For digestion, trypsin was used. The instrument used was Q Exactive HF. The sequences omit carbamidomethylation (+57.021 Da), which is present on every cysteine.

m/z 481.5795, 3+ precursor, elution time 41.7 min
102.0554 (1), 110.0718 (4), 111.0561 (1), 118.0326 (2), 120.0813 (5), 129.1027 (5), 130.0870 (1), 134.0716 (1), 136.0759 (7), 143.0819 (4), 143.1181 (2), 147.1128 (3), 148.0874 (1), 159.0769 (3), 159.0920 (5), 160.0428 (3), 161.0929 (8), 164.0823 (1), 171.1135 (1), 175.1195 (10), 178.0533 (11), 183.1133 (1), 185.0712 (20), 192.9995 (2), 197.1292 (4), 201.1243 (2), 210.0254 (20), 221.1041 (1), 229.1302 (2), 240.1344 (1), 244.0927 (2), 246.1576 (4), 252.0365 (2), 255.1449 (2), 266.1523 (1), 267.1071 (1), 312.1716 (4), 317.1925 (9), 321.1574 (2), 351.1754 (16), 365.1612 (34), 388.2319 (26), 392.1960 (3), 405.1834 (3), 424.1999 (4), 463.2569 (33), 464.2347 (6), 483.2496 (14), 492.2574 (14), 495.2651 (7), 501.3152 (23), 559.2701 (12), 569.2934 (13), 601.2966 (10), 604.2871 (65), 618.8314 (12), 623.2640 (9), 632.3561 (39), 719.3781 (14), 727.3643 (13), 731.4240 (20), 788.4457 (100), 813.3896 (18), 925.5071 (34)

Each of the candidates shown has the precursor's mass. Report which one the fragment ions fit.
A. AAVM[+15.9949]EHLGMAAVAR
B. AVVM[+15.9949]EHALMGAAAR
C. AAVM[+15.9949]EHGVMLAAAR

C = AAVM[+15.9949]EHGVMLAAAR.

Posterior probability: 0.99
Annotated peaks:
* 102.0554 = Imm-E
* 110.0718 = Imm-H
* 143.0819 = b2
* 143.1181 = int. AV-CO
* 171.1135 = int. AV
* 175.1195 = y1
* 229.1302 = y2-NH3
* 246.1576 = y2
* 267.1071 = int. EH
* 317.1925 = y3
* 388.2319 = y4
* 463.2569 = y9^2+
* 501.3152 = y5
* 569.2934 = y11-CH4SO^2+
* 601.2966 = y11^2+
* 632.3561 = y6
* 731.4240 = y7
* 788.4457 = y8
* 925.5071 = y9